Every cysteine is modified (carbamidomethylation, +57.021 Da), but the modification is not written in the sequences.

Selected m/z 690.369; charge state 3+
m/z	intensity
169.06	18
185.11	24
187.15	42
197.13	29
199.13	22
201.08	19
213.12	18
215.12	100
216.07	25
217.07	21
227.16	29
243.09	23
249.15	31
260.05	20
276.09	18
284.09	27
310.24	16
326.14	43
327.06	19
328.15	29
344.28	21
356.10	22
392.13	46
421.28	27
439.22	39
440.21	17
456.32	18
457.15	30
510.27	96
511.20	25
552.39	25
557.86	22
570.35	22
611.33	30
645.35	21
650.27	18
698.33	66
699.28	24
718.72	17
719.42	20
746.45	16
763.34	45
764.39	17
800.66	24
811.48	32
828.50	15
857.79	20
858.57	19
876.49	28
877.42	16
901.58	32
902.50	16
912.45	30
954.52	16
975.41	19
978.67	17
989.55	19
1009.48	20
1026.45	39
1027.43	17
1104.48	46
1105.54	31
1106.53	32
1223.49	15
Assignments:
284.09,y2 +EK[Label:13C(6)15N(2)]
510.27,y4 +PE
611.33,y5 +T
698.33,y6 +S
811.48,y7 +L
912.45,y8 +T
1026.45,y9 +N
243.09,b2 +EI
344.28,b3 +T
457.15,b4 +L
1009.48,y9-NH3
326.14,b3-H2O
439.22,b4-H2O
552.39,b5-H2O
215.12,a2
570.35,b5 or y10++
511.20,y4 isotope
699.28,y6 isotope
1027.43,y9 isotope
Peptide candidates:
1. EITLLMQTLNTLSTPEEK[Label:13C(6)15N(2)], probability 0.99
Modifications: a heavy SILAC label on K18
Elemental formula: C83[13C]6H153N19[15N]2O32S
Share of listed intensity explained: 40%
Bond coverage: 10 of 17
Measured neutral mass: 2068.085 Da
Order taken from the database: E1-I2, L5-L9, P15-E16, E17-K18

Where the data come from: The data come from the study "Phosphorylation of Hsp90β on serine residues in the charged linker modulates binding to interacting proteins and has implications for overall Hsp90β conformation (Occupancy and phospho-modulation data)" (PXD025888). Sample from Homo sapiens. Analysis was carried out on Orbitrap Fusion. Low-resolution MS/MS; allow 0.5 m/z on fragment masses.